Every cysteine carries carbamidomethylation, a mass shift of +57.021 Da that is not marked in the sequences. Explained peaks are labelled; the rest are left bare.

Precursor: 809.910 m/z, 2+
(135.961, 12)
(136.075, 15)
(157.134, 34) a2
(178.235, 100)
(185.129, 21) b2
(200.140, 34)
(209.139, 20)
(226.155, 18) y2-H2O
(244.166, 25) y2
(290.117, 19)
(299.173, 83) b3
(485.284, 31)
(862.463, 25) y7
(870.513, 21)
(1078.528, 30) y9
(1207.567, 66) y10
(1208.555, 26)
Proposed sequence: ALNIEDTPFICTPK
Confidence in the match: 90%
Next best: none
Modifications: only the fixed ones; Chemical formula: C72H115N17O23S; Matched intensity: 52%; Bonds covered: 6 of 13; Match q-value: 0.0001; Protein match: Protein ELYS isoform X1 (LOC113497343, A0A7E5VWF4); Protein positions: 1138-1151; Neutral mass: 1617.805 Da

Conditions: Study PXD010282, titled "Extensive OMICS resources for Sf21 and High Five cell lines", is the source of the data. The study's record names Spodoptera frugiperda and Trichoplusia ni. Recorded for this sample: strain: High Five; material: cells; extract: tryptic peptides, high pH reversed-phase prefractionated; method: MaxQuant Andromeda peak list, HCD FTMS. enzyme=trypsin. Fragment m/z values are singly charged equivalents where a charge could be assigned, and as recorded otherwise.